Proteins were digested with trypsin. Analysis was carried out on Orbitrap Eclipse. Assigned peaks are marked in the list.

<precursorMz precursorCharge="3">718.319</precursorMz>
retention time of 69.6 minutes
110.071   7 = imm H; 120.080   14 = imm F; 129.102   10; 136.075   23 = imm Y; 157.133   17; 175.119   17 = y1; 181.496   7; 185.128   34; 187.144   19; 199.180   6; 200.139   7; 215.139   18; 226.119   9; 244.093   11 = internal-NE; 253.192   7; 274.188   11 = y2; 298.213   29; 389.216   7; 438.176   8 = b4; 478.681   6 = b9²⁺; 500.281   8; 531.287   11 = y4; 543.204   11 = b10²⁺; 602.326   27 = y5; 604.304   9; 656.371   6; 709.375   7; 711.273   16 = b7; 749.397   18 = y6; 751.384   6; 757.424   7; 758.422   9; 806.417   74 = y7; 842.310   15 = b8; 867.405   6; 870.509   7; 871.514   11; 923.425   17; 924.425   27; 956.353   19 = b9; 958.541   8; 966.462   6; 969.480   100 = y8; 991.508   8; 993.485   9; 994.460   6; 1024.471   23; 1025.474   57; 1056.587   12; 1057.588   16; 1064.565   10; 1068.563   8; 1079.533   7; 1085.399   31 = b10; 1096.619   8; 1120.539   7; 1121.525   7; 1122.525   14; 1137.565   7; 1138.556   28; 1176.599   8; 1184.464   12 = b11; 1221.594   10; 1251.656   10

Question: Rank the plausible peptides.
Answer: GNHESADMNEVYGFAQEVR, probability 99%
Probably co-isolated: HLVRPDVPAAPQLTGVPLDR (3+, m/z 717.74): y4 500.281, y6 656.371, y7 757.424, y8 870.509